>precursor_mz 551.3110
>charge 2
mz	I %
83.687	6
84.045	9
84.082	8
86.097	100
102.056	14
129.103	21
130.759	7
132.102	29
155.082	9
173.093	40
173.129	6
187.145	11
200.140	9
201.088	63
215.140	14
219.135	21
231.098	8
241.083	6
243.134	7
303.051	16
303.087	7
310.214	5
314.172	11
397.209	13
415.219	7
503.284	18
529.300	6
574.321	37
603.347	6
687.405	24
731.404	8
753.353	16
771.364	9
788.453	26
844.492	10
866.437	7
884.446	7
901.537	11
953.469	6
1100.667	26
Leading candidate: AELTIAKDQL
P(correct): 99%
Chemical formula: C48H84N12O17; Backbone bonds with an ion: 6 of 9; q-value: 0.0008; From protein: Centriolin (CNTRL, Q7Z7A1); Residues: 992-1001; Organism: Homo sapiens; Precursor neutral mass: 1100.607 Da; Order taken from the database: A1-E2, K7-Q9
Labelled peaks: 86.097: immonium L/I | 201.088: b2 | 173.093: a2 | 574.321: y5 | 132.102: y1 | 788.453: y7 | 687.405: y6 | 503.284: y4 | 215.140: internal-LT | 102.056: immonium E | 397.209: b4-18 | 314.172: b3 | 187.145: internal-LT-28 | 901.537: y8 | 84.045: immonium E-18 | 200.140: internal-AK | 84.082: immonium K-17 | 243.134: y2-17 | 415.219: b4

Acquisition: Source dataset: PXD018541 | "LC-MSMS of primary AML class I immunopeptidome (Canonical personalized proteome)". The biological source of the sample is Homo sapiens. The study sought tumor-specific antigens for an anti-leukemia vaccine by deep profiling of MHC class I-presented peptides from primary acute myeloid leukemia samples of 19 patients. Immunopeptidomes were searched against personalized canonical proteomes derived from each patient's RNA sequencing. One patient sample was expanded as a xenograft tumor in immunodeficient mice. The sample: material: leukemic blasts; clinical group: acute myeloid leukemia; extract: MHC class I peptides. The peptides were measured without protease digestion. Data acquired on Q Exactive HF.